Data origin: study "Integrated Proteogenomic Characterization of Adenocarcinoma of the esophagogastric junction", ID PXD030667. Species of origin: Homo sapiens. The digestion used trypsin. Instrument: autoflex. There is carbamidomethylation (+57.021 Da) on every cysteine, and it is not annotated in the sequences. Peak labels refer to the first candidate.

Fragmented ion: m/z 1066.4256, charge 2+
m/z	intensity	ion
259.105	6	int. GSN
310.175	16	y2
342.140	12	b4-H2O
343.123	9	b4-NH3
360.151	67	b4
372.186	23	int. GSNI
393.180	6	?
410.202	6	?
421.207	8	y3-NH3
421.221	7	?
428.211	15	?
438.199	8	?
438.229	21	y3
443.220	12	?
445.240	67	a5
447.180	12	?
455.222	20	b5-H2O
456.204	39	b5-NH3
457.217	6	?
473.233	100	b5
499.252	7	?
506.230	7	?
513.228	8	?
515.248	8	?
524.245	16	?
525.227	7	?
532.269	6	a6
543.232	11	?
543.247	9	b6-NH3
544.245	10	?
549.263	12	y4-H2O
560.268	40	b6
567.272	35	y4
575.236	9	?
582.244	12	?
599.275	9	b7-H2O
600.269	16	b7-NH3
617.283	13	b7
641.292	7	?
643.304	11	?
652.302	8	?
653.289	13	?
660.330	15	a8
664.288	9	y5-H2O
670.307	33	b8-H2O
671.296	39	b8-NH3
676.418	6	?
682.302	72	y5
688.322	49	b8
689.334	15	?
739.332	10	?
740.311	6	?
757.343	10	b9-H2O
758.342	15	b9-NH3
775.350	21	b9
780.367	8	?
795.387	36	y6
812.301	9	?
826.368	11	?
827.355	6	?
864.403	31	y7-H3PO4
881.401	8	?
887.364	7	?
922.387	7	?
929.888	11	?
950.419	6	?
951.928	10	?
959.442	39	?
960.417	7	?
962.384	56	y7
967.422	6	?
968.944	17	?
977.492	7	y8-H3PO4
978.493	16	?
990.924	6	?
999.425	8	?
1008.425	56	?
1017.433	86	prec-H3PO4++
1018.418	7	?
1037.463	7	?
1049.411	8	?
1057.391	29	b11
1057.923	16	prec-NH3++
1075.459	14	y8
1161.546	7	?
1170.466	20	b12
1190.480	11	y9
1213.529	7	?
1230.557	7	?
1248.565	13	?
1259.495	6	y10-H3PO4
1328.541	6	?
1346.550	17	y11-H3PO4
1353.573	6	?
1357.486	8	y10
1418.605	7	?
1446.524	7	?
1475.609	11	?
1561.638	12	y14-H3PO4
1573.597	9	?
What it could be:
1) TGSNISGASS[Phospho]DIS[Phospho]LDEQYK 0.95
Chemical formula: C81H132N22O41P2
Error: -1.4 ppm
Matched intensity: 66%
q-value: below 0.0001
From protein: Oxysterol-binding protein 1 (OSBP, P22059)
Residues: 377-395
Measured neutral mass: 2130.837 Da
Order not fixed by the main ion series: T1-N4, Y18-K19